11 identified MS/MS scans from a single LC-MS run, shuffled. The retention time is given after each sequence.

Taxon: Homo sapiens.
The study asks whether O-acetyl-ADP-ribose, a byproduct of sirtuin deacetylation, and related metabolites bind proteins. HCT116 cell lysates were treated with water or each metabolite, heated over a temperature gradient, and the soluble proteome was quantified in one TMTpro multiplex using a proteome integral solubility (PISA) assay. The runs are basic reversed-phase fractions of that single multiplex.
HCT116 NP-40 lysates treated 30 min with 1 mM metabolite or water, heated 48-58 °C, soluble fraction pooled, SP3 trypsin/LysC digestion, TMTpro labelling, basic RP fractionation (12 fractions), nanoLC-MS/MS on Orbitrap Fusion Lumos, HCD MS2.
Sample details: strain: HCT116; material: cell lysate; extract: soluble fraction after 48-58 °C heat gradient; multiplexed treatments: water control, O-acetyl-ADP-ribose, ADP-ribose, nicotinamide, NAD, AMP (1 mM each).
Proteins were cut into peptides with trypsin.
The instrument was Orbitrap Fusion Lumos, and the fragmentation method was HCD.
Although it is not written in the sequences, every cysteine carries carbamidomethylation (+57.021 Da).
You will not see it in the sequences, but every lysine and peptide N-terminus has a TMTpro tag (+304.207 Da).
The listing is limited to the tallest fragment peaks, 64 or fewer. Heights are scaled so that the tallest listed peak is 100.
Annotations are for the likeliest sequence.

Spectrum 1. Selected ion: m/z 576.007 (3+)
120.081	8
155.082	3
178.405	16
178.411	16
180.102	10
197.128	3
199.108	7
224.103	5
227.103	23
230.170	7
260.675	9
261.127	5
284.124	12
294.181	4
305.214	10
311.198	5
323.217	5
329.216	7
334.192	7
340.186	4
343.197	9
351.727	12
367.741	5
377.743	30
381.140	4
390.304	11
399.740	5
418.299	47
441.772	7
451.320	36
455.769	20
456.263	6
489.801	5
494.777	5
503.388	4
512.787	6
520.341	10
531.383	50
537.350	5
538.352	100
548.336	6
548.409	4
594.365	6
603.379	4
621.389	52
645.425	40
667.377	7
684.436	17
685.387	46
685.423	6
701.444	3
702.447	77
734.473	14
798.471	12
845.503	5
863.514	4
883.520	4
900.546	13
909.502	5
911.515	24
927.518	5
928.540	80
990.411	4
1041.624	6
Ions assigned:
| m/z | ion |
|---|---|
| 451.32 | y1+ |
| 538.35 | y2+ |
| 685.39 | y3+ |
| 343.20 | y3++ |
| 798.47 | y4+ |
| 399.74 | y4++ |
| 927.52 | y5+ |
| 512.79 | y6++ |
| 418.30 | b1+ |
| 531.38 | b2+ |
| 645.43 | b3+ |
| 702.45 | b4+ |
| 928.54 | b6+ |
| 1041.62 | b7+ |
| 520.34 | y2-H2O+ |
| 260.68 | y2-H2O++ |
| 621.39 | y3-CH4SO+ |
| 667.38 | y3-H2O+ |
| 311.20 | y3-CH4SO++ |
| 334.19 | y3-H2O++ |
| 734.47 | y4-CH4SO+ |
| 367.74 | y4-CH4SO++ |
| 863.51 | y5-CH4SO+ |
| 909.50 | y5-H2O+ |
| 684.44 | b4-H2O+ |
| 685.42 | b4-NH3+ |
| 911.52 | b6-NH3+ |
| 390.30 | a1+ |
| 503.39 | a2+ |
| 900.55 | a6+ |
| 155.08 | internal GP |
| 199.11 | internal PE-CO |
| 227.10 | internal PE |
| 261.13 | internal IM[Oxidation] |
| 284.12 | internal GPE |
| 340.19 | internal PEI |
| 305.21 | cleaved tag |
Candidate: LINGPEIM[Oxidation]SK 99%
Recorded at 42.9 min

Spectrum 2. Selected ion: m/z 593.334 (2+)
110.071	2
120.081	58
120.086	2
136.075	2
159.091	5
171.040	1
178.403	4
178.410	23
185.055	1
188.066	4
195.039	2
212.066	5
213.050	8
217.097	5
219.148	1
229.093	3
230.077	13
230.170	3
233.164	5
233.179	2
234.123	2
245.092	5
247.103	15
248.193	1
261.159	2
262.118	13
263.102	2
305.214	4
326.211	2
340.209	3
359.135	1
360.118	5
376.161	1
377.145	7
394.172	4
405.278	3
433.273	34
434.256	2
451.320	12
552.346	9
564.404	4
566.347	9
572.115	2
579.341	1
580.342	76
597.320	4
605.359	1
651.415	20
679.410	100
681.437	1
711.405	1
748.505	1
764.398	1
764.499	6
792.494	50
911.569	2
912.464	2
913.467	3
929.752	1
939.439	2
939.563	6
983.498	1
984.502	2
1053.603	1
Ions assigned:
| m/z | ion |
|---|---|
| 247.10 | y2+ |
| 394.17 | y3+ |
| 433.27 | b1+ |
| 580.34 | b2+ |
| 679.41 | b3+ |
| 792.49 | b4+ |
| 939.56 | b5+ |
| 1053.60 | b6+ |
| 229.09 | y2-H2O+ |
| 230.08 | y2-NH3+ |
| 376.16 | y3-H2O+ |
| 377.15 | y3-NH3+ |
| 405.28 | a1+ |
| 552.35 | a2+ |
| 651.42 | a3+ |
| 764.50 | a4+ |
| 911.57 | a5+ |
| 233.16 | internal IF-CO |
| 234.12 | internal FN-CO |
| 261.16 | internal IF |
| 262.12 | internal FN |
| 120.08 | imm F |
| 305.21 | cleaved tag |
Candidate: QFVIFNN 99%
Recorded at 62.4 min

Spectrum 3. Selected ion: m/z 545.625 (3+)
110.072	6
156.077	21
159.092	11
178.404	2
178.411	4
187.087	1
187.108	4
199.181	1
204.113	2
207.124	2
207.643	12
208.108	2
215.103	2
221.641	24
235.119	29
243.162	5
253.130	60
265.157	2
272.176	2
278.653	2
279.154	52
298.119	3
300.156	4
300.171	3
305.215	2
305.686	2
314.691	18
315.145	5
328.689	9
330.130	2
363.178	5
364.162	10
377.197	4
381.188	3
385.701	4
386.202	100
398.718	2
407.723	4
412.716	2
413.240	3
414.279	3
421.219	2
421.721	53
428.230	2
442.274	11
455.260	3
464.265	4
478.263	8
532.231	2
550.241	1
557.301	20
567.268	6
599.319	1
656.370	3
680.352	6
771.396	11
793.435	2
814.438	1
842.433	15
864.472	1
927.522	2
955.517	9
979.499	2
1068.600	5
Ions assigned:
| m/z | ion |
|---|---|
| 156.08 | y1+ |
| 253.13 | y2+ |
| 381.19 | y3+ |
| 567.27 | y4+ |
| 680.35 | y5+ |
| 793.44 | y6+ |
| 864.47 | y7+ |
| 979.50 | y8+ |
| 442.27 | b1+ |
| 221.64 | b1++ |
| 557.30 | b2+ |
| 279.15 | b2++ |
| 656.37 | b3+ |
| 328.69 | b3++ |
| 771.40 | b4+ |
| 386.20 | b4++ |
| 842.43 | b5+ |
| 421.72 | b5++ |
| 955.52 | b6+ |
| 478.26 | b6++ |
| 1068.60 | b7+ |
| 235.12 | y2-H2O+ |
| 363.18 | y3-H2O+ |
| 364.16 | y3-NH3+ |
| 550.24 | y4-NH3+ |
| 377.20 | b4-H2O++ |
| 412.72 | b5-H2O++ |
| 414.28 | a1+ |
| 814.44 | a5+ |
| 927.52 | a6+ |
| 187.11 | internal DV-CO |
| 215.10 | internal DV |
| 272.18 | internal LW-CO |
| 300.16 | internal DAL |
| 300.17 | internal LW |
| 315.15 | internal WQ |
| 330.13 | internal DVD |
| 413.24 | internal DALL |
| 428.23 | internal LWQ |
| 110.07 | imm H |
| 159.09 | imm W |
| 305.22 | cleaved tag |
Candidate: HDVDALLWQPH 99%
Recorded at 43.2 min

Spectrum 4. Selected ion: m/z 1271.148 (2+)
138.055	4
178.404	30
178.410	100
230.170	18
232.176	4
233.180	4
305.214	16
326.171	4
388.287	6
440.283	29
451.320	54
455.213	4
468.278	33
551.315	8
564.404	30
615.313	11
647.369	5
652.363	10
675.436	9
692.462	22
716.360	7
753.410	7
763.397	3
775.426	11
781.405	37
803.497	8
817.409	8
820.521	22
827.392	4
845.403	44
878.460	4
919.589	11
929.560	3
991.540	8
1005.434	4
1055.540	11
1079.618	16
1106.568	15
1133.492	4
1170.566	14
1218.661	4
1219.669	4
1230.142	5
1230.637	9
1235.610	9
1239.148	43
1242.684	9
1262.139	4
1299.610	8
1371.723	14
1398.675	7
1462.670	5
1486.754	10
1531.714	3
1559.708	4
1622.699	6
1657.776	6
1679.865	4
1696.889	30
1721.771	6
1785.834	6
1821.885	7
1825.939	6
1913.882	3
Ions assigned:
| m/z | ion |
|---|---|
| 451.32 | y1+ |
| 564.40 | y2+ |
| 692.46 | y3+ |
| 820.52 | y4+ |
| 919.59 | y5+ |
| 1079.62 | y6+ |
| 1242.68 | y7+ |
| 1371.72 | y8+ |
| 1486.75 | y9+ |
| 1696.89 | y11+ |
| 1825.94 | y12+ |
| 468.28 | b1+ |
| 615.31 | b2+ |
| 716.36 | b3+ |
| 845.40 | b4+ |
| 1055.54 | b6+ |
| 1170.57 | b7+ |
| 1299.61 | b8+ |
| 1462.67 | b9+ |
| 1622.70 | b10+ |
| 1721.77 | b11+ |
| 675.44 | y3-NH3+ |
| 803.50 | y4-NH3+ |
| 1679.87 | y11-NH3+ |
| 551.32 | b2-CH4SO+ |
| 652.36 | b3-CH4SO+ |
| 781.41 | b4-CH4SO+ |
| 827.39 | b4-H2O+ |
| 878.46 | b5-CH4SO+ |
| 991.54 | b6-CH4SO+ |
| 1106.57 | b7-CH4SO+ |
| 1235.61 | b8-CH4SO+ |
| 1398.68 | b9-CH4SO+ |
| 1657.78 | b11-CH4SO+ |
| 1785.83 | b12-CH4SO+ |
| 1913.88 | b13-CH4SO+ |
| 440.28 | a1+ |
| 817.41 | a4+ |
| 1239.15 | prec-CH4SO++ |
| 1262.14 | prec-H2O++ |
| 326.17 | internal PID |
| 455.21 | internal EPID |
| 305.21 | cleaved tag |
Candidate: YM[Oxidation]TEPIDEYCVQQLK 99%
Recorded at 49.3 min

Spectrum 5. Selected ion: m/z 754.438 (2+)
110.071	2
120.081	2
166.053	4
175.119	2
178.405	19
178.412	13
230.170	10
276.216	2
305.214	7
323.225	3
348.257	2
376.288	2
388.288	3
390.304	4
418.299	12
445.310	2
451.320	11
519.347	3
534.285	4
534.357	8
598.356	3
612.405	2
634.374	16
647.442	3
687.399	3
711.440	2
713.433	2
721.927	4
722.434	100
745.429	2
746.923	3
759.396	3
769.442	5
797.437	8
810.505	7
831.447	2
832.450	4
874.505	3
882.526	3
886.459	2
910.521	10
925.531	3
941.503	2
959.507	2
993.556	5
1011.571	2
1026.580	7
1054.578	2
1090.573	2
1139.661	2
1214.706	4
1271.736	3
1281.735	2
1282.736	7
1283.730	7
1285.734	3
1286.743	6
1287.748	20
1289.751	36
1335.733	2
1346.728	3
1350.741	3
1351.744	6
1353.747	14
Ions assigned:
| m/z | ion |
|---|---|
| 451.32 | y1+ |
| 598.36 | y2+ |
| 711.44 | y3+ |
| 874.51 | y4+ |
| 1090.57 | y6+ |
| 418.30 | b1+ |
| 519.35 | b2+ |
| 634.37 | b3+ |
| 797.44 | b4+ |
| 910.52 | b5+ |
| 534.36 | y2-CH4SO+ |
| 647.44 | y3-CH4SO+ |
| 810.51 | y4-CH4SO+ |
| 925.53 | y5-CH4SO+ |
| 1026.58 | y6-CH4SO+ |
| 993.56 | b6-CH4SO+ |
| 390.30 | a1+ |
| 769.44 | a4+ |
| 882.53 | a5+ |
| 722.43 | prec-CH4SO++ |
| 745.43 | prec-H2O++ |
| 305.21 | cleaved tag |
Candidate: LTDYLM[Oxidation]K 99%
Recorded at 49.4 min

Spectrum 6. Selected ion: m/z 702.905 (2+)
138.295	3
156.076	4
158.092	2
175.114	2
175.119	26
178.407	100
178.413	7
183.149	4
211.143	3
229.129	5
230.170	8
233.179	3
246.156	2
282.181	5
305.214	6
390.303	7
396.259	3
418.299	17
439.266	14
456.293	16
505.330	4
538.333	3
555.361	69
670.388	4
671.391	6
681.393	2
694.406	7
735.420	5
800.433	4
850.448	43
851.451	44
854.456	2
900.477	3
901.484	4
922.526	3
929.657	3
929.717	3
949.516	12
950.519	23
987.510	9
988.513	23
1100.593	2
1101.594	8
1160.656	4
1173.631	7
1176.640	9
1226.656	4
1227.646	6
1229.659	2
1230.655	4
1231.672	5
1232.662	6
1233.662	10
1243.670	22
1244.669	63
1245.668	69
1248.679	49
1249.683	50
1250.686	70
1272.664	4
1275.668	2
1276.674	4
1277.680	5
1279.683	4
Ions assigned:
| m/z | ion |
|---|---|
| 175.12 | y1+ |
| 246.16 | y2+ |
| 456.29 | y4+ |
| 555.36 | y5+ |
| 670.39 | y6+ |
| 900.48 | y8+ |
| 987.51 | y9+ |
| 418.30 | b1+ |
| 505.33 | b2+ |
| 735.42 | b4+ |
| 850.45 | b5+ |
| 949.52 | b6+ |
| 158.09 | y1-NH3+ |
| 229.13 | y2-NH3+ |
| 439.27 | y4-NH3+ |
| 538.33 | y5-NH3+ |
| 390.30 | a1+ |
| 282.18 | internal PLA |
| 305.21 | cleaved tag |
| 851.45 | b5+ 13C |
Candidate: LSTEDVPLAR 99%
Recorded at 35.4 min

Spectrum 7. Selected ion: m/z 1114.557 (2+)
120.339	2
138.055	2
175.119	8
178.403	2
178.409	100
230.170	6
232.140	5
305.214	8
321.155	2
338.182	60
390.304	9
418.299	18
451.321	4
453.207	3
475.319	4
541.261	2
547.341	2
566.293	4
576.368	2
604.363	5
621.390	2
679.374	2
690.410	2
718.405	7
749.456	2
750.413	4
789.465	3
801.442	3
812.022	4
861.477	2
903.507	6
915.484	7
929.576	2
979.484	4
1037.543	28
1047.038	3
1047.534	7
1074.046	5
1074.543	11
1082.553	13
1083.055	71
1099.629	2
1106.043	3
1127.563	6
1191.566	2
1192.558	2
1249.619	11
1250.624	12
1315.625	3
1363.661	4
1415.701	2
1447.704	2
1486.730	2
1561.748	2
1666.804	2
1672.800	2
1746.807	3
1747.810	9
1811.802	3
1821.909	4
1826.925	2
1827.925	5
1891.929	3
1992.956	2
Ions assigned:
| m/z | ion |
|---|---|
| 175.12 | y1+ |
| 338.18 | y2+ |
| 453.21 | y3+ |
| 566.29 | y4+ |
| 679.37 | y5+ |
| 750.41 | y6+ |
| 1037.54 | y9+ |
| 1249.62 | y11+ |
| 1363.66 | y12+ |
| 418.30 | b1+ |
| 475.32 | b2+ |
| 604.36 | b3+ |
| 718.41 | b4+ |
| 979.48 | b6+ |
| 1191.57 | b8+ |
| 321.16 | y2-NH3+ |
| 1746.81 | y16-CH4SO+ |
| 801.44 | b5-CH4SO+ |
| 915.48 | b6-CH4SO+ |
| 1127.56 | b8-CH4SO+ |
| 1315.63 | b10-CH4SO+ |
| 1826.93 | b15-CH4SO+ |
| 390.30 | a1+ |
| 576.37 | a3+ |
| 690.41 | a4+ |
| 1082.55 | prec-CH4SO++ |
| 1106.04 | prec-NH3++ |
| 305.21 | cleaved tag |
| 1250.62 | y11+ 13C |
Candidate: IGENM[Oxidation]NPDGMVALLDYR 99%
Recorded at 77.8 min

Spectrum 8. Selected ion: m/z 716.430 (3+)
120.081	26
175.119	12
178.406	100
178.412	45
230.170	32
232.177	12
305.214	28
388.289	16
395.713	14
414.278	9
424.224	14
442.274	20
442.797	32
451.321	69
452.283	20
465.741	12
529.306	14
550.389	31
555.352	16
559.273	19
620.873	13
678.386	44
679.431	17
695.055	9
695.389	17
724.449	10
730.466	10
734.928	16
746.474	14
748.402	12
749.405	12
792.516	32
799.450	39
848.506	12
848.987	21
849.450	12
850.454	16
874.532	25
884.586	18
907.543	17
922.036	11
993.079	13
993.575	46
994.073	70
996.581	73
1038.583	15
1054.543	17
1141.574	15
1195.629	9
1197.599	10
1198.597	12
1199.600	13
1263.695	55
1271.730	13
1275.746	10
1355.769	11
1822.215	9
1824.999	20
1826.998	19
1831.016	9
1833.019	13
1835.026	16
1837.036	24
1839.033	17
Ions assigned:
| m/z | ion |
|---|---|
| 451.32 | y1+ |
| 550.39 | y2+ |
| 679.43 | y3+ |
| 792.52 | y4+ |
| 907.54 | y5+ |
| 1038.58 | y6+ |
| 1263.70 | y8+ |
| 848.51 | y9++ |
| 452.28 | b1+ |
| 884.59 | b2+ |
| 442.80 | b2++ |
| 555.35 | b4++ |
| 620.87 | b5++ |
| 1355.77 | b6+ |
| 678.39 | b6++ |
| 734.93 | b7++ |
| 799.45 | b8++ |
| 848.99 | b9++ |
| 120.08 | imm F |
| 305.21 | cleaved tag |
Candidate: FKPQMDLEVK 99%
Recorded at 52.4 min

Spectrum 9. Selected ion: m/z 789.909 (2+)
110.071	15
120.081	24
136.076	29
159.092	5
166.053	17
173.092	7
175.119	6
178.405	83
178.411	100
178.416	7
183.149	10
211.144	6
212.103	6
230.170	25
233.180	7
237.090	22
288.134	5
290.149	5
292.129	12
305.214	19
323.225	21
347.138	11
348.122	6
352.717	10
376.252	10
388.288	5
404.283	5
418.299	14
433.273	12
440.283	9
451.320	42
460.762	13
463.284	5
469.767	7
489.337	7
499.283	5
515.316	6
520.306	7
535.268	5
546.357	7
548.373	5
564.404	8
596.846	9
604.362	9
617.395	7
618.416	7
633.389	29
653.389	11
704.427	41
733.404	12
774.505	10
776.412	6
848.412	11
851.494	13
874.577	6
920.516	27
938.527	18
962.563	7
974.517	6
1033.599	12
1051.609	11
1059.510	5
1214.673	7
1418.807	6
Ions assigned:
| m/z | ion |
|---|---|
| 166.05 | y1+ |
| 237.09 | y2+ |
| 1059.51 | y9+ |
| 463.28 | b2+ |
| 520.31 | b3+ |
| 633.39 | b4+ |
| 704.43 | b5+ |
| 851.49 | b6+ |
| 938.53 | b7+ |
| 1051.61 | b8+ |
| 1214.67 | b9+ |
| 173.09 | y2-CH4SO+ |
| 347.14 | y3-H2O+ |
| 348.12 | y3-NH3+ |
| 920.52 | b7-H2O+ |
| 1033.60 | b8-H2O+ |
| 120.08 | imm F |
| 136.08 | imm Y |
| 305.21 | cleaved tag |
Candidate: SAGLAFSLYQAM[Oxidation] 98%
Recorded at 70.8 min

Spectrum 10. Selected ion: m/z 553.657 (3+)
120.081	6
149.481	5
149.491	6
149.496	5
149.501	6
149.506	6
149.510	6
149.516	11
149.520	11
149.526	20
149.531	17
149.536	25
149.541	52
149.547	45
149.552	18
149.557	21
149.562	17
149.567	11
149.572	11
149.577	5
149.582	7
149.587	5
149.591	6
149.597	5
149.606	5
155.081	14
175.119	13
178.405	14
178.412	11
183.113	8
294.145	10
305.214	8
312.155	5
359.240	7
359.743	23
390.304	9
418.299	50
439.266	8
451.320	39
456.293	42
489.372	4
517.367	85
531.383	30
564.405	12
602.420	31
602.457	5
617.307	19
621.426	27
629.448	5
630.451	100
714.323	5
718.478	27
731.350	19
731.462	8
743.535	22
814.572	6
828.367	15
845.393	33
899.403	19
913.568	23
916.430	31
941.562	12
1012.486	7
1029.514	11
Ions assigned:
| m/z | ion |
|---|---|
| 175.12 | y1+ |
| 359.24 | y3+ |
| 456.29 | y4+ |
| 731.35 | y6+ |
| 845.39 | y7+ |
| 916.43 | y8+ |
| 1029.51 | y9+ |
| 418.30 | b1+ |
| 517.37 | b2+ |
| 630.45 | b3+ |
| 743.54 | b4+ |
| 814.57 | b5+ |
| 439.27 | y4-NH3+ |
| 714.32 | y6-NH3+ |
| 828.37 | y7-NH3+ |
| 899.40 | y8-NH3+ |
| 1012.49 | y9-NH3+ |
| 390.30 | a1+ |
| 489.37 | a2+ |
| 602.46 | a3+ |
| 305.21 | cleaved tag |
Candidate: LVILANN[Deamidated]CPALR 98%
Recorded at 72.7 min

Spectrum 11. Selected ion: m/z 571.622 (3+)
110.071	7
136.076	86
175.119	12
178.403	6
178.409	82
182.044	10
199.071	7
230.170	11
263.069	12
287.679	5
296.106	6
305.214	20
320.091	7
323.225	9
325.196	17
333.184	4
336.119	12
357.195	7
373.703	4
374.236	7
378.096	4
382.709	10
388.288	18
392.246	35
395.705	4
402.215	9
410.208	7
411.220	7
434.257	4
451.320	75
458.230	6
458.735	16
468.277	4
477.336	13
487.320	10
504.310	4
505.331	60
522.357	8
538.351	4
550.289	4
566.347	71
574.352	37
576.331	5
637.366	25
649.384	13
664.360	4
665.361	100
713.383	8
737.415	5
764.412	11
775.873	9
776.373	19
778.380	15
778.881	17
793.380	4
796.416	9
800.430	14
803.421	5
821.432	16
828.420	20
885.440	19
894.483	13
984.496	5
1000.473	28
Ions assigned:
| m/z | ion |
|---|---|
| 451.32 | y1+ |
| 566.35 | y2+ |
| 713.38 | y3+ |
| 357.20 | y3++ |
| 392.25 | b1+ |
| 505.33 | b2+ |
| 665.36 | b3+ |
| 828.42 | b4+ |
| 885.44 | b5+ |
| 1000.47 | b6+ |
| 649.38 | y3-CH4SO+ |
| 325.20 | y3-CH4SO++ |
| 764.41 | y4-CH4SO+ |
| 821.43 | y5-CH4SO+ |
| 984.50 | y6-CH4SO+ |
| 487.32 | b2-H2O+ |
| 477.34 | a2+ |
| 637.37 | a3+ |
| 800.43 | a4+ |
| 550.29 | prec-CH4SO+++ |
| 263.07 | internal DM[Oxidation] |
| 320.09 | internal GDM[Oxidation] |
| 336.12 | internal YGD |
| 378.10 | internal DM[Oxidation]D |
| 136.08 | imm Y |
| 305.21 | cleaved tag |
Candidate: SLCYGDM[Oxidation]DK 99%
Recorded at 17.7 min